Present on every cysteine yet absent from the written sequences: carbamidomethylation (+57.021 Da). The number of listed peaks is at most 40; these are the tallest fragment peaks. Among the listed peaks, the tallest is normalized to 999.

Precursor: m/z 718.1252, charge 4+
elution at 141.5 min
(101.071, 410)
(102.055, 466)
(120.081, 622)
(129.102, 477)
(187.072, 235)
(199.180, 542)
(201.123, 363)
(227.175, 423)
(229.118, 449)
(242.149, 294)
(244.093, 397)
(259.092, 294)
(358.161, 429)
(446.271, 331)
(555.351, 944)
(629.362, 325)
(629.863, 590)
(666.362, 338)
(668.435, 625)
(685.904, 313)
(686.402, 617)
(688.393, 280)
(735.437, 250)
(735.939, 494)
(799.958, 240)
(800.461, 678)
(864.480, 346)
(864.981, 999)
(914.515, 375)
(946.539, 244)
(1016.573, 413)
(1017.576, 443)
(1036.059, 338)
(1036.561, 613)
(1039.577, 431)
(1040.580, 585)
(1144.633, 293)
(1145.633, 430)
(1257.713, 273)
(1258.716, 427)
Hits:
1) LIINDAMKPFSLDIFEDQLYWVAK (toss-up)
Peaks accounted for: [(101.07, "imm(Q)"), (102.06, "imm(E)"), (120.08, "imm(F)"), (129.10, "y1-18"), (199.18, "a2"), (201.12, "y2-17"), (227.18, "b2"), (666.36, "y5")]
Likely also present: KLEALLQGGEVEEVILQAEKELSLAR (4+), giving y4 446.27, b5 555.35, b6 668.44, y9 1016.57, b10 1039.58, y10 1144.63, y11 1257.71

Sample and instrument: Species: Mus musculus. Cleaved with trypsin.